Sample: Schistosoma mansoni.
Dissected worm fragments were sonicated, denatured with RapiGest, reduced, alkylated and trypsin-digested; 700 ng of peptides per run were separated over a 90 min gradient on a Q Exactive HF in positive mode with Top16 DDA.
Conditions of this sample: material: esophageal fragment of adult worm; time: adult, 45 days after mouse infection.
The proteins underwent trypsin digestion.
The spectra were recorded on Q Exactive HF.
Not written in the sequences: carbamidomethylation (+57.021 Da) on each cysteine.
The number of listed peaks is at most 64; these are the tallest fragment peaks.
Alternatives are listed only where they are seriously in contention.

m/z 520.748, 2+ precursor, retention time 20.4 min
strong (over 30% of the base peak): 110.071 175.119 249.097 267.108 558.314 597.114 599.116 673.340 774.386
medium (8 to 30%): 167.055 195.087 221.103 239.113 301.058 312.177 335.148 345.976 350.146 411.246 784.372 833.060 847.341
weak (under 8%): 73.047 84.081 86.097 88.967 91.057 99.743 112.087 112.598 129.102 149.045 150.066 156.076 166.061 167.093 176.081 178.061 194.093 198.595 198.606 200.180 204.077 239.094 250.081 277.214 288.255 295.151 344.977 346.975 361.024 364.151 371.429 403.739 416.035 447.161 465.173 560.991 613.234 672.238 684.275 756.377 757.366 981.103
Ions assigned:
- y(1) +R, 175.119
- y(2) +H, 312.177
- y(3) +V, 411.246
- y(4) +F, 558.314
- y(5) +D, 673.340
- y(6) +T, 774.386
- b(2) +EH, 267.108
- y(2)-NH3, 295.151
- y(6)-H2O, 756.377
- y(6)-NH3, 757.366
- b(2)-H2O, 249.097
- b(3)-H2O, 350.146
- b(4)-H2O, 465.173
- a(2), 239.113
- int. TDF, 364.151
- Imm-H, 110.071
- Imm-R-NH3, 112.087
Match: EHTDFVHR
Confidence: 0.99
Mods: none | Theoretical neutral mass: 1039.4835 Da | Matched intensity: 52% | Backbone bonds with an ion: 6 of 7 | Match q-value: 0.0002 | Order taken from the database: E1-H2